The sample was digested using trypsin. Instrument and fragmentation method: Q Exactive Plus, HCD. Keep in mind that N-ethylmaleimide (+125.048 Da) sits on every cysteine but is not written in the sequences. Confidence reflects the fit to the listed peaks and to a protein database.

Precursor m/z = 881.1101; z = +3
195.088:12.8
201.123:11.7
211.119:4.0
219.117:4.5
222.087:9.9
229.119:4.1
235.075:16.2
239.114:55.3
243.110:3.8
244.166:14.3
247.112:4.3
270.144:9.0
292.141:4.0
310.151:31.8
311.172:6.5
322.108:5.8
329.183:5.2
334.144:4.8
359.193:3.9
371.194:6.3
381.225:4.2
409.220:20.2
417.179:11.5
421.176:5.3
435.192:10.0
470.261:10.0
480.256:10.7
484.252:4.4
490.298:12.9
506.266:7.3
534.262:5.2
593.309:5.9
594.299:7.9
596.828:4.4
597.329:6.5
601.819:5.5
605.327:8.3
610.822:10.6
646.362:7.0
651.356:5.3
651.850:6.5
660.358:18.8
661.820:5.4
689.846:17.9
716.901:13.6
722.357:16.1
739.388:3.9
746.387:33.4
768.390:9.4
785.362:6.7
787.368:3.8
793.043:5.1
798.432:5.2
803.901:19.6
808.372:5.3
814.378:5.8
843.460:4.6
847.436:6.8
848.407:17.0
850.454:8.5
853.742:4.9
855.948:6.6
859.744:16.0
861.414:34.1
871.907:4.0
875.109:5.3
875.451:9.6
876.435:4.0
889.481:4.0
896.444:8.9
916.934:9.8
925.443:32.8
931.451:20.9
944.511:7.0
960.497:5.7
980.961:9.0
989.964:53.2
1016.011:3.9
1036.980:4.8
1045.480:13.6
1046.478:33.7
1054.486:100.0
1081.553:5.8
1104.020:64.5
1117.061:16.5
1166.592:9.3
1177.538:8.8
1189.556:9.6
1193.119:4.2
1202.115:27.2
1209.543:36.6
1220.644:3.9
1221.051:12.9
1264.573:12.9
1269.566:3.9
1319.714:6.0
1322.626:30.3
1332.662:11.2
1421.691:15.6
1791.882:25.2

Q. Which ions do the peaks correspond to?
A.
| m/z | ion |
|---|---|
| 490.298 | y4 |
| 605.327 | y5 +D |
| 768.390 | y6 +Y |
| 931.451 | y7 +Y |
| 1046.478 | y8 +D |
| 1209.543 | y9 +Y |
| 1322.626 | y10 +L |
| 661.820 | y10^2+ |
| 1421.691 | y11 +V |
| 1791.882 | y15 |
| 896.444 | y15^2+ |
| 960.497 | y16^2+ +K |
| 1081.553 | y18^2+ +NQ |
| 1117.061 | y19^2+ +A |
| 1166.592 | y20^2+ +V |
| 1202.115 | y21^2+ +A |
| 239.114 | b2 +TH |
| 310.151 | b3 +A |
| 409.220 | b4 +V |
| 480.256 | b5 +A |
| 594.299 | b6 +N |
| 722.357 | b7 +Q |
| 850.454 | b8 +K |
| 1220.644 | b12 |
| 610.822 | b12^2+ |
| 1319.714 | b13 +V |
| 660.358 | b13^2+ |
| 716.901 | b14^2+ +L |
| 798.432 | b15^2+ +Y |
| 855.948 | b16^2+ +D |
| 1016.011 | y17-17^2+ |
| 1193.119 | y21-18^2+ |
| 292.141 | b3-18 |
| 601.819 | b12-18^2+ |
| 651.356 | b13-18^2+ |
| 651.850 | b13-17^2+ |
| 847.436 | b16-17^2+ |
| 211.119 | a2 |
| 381.225 | a4 |
| 875.109 | parent-18^3+ |
| 243.110 | internal NQ |
| 371.194 | internal PSSV |
| 470.261 | internal PSSVV |
| 875.451 | parent-18^3+ 13C |

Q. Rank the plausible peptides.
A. THAVANQKPSSVVLYDYYDTNKK
Probability: 99%
Looks chimeric with: LSQVSDSVTGQTVVDPK [z=2] - b2 201.123, y2 244.166, b3 329.183, y3 359.193, y8 843.460, y9 944.511, y13 1332.662